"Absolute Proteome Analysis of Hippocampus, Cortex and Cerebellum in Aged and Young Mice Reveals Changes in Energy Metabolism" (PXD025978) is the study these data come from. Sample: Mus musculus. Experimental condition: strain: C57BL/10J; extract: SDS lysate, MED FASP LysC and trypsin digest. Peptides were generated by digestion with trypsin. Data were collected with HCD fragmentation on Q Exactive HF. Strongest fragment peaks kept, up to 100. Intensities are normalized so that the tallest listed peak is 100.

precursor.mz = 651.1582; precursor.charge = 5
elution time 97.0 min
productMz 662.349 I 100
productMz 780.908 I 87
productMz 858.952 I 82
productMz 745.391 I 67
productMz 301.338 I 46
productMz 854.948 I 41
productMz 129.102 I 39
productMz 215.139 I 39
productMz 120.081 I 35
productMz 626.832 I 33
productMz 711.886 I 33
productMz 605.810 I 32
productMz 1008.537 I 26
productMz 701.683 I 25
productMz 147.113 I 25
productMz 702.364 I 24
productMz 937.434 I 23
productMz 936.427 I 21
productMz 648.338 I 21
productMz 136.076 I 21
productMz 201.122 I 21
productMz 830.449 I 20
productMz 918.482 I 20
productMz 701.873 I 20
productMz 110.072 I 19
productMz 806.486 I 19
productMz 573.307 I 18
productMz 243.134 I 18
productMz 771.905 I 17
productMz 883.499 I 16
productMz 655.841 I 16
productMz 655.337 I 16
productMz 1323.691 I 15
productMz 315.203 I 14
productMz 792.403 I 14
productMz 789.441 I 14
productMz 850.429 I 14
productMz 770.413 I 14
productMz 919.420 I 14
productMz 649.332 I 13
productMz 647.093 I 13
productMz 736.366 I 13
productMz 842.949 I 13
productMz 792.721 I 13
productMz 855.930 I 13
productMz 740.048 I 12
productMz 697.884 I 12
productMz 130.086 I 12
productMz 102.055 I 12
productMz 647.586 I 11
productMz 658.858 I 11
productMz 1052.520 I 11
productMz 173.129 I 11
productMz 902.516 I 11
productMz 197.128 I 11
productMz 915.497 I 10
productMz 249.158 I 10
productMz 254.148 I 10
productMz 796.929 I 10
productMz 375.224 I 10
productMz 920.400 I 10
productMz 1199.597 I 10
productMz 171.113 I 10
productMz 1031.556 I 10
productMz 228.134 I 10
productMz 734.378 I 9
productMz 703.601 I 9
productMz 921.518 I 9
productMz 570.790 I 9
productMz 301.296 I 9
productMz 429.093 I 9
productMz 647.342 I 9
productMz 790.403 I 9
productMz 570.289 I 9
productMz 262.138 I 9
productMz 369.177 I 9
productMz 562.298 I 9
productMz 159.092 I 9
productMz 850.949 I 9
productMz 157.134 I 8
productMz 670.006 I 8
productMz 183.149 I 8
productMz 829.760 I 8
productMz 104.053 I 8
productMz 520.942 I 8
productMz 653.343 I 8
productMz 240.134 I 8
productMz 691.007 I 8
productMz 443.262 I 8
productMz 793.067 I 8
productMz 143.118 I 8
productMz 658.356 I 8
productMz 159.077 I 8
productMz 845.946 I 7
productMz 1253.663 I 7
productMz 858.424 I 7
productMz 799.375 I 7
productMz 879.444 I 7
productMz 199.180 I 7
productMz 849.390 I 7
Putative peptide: LPQLERITEGDAVIGVASSGLHSN(deam)GFSLVRK (prob. 0.90)
Modifications: deamidation on N24
Formula: C142H235N41O46
Mass error: +7.3 ppm
Cleavages seen: 14 of 30
Residues the ladder does not order: L1-D11, G20-L21, G25-R30
Peak labels: 102.055 E immonium; 110.072 H immonium; 120.081 F immonium; 129.102 y1-H2O; 130.086 y1-NH3; 143.118 int(AV-CO); 147.113 y1; 159.077 int(AS); 171.113 int(AV); 173.129 int(SL-CO); 183.149 a2; 197.128 int(IT-H2O); 201.122 int(SL); 215.139 int(IT); 228.134 int(GVA); 243.134 int(LE); 520.942 y15^3; 573.307 y10^2; 626.832 b11^2; 653.343 b12-H2O^2; 658.356 y12^2; 658.858 y12^2 iso1; 662.349 b12^2; 701.873 y13^2; 711.886 b13^2; 745.391 y14^2; 771.905 y15-H2O^2; 780.908 y15^2; 796.929 b15^2; 806.486 y7; 830.449 y16^2; 850.429 y17-NH3^2; 858.952 y17^2; 915.497 y18^2; 921.518 y8; 1008.537 y9; 1323.691 b12